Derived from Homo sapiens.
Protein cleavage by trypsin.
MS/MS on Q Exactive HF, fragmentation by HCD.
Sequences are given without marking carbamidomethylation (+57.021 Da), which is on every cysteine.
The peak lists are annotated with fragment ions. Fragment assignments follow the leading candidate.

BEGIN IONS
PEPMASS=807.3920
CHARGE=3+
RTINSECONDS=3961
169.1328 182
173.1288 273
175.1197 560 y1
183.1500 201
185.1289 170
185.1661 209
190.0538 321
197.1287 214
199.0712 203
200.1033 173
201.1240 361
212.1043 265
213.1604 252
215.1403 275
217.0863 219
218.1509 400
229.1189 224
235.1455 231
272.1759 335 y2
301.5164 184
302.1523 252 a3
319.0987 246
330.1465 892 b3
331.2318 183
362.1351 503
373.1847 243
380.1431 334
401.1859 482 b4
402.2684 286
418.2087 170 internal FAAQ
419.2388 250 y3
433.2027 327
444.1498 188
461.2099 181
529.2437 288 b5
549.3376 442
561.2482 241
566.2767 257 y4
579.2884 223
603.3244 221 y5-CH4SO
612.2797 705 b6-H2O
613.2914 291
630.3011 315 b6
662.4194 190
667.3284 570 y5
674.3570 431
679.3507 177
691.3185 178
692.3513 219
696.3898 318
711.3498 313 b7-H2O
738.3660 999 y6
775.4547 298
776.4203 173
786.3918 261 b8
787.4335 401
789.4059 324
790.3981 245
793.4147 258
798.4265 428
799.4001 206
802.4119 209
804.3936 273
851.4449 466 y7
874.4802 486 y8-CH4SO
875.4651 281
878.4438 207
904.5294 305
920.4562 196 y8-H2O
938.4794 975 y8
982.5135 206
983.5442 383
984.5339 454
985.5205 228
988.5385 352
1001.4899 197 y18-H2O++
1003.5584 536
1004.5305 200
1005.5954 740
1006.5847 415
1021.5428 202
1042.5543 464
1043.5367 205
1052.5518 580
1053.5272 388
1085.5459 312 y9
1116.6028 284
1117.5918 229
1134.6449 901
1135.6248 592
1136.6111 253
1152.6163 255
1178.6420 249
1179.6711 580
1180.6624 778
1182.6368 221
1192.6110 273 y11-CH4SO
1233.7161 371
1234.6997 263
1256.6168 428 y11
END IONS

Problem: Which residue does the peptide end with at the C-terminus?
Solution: R (arginine).

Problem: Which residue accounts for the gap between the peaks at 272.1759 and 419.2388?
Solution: A difference of 147.0629 is observed; it matches phenylalanine (F), residue mass 147.0684.

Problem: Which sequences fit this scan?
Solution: [-17.0265]-QFAAQTVGNTYGNFSLATM[+15.9949]FPR (prob. 99%)

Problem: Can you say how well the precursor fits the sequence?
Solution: The mass error is +11.3 ppm, as the calculated m/z is 807.3828.

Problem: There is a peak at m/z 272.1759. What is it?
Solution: That's y2 at m/z 272.1759, in other words the last 2 residues (PR), charge 1+.

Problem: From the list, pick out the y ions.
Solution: y1, y2, y3, y4, y5, y6, y7, y8, y9 and y11.